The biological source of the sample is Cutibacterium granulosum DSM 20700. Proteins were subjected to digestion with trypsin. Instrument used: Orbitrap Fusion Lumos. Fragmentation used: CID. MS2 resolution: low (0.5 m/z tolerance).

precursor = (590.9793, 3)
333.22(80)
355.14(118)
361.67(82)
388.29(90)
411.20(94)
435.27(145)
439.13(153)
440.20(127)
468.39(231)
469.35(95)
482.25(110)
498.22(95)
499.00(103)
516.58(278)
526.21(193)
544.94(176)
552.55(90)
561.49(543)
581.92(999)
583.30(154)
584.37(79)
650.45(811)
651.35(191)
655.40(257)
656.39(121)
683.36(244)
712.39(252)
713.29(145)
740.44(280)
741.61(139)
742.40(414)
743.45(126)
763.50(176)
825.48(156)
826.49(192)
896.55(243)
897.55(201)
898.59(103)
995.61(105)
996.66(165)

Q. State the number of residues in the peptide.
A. Peptide length = 17 residues.

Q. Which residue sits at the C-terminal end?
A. K, lysine.

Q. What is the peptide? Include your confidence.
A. {"HVDMVTGPGNIYVVAAK": 0.99}

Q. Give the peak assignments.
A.
650.45	y_6
561.49	b_11 2+
740.44	b_7
516.58	y_10 2+
655.40	a_6
712.39	a_7
683.36	b_6
651.35	y_6 isotope
763.50	y_7
544.94	y_11 2+
741.61	b_7 isotope
388.29	y_4

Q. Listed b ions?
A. b6, b7 and b11.

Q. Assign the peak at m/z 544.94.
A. m/z 544.94 is due to y_11 2+, that is, the last 11 residues (GPGNIYVVAAK), charge 2+.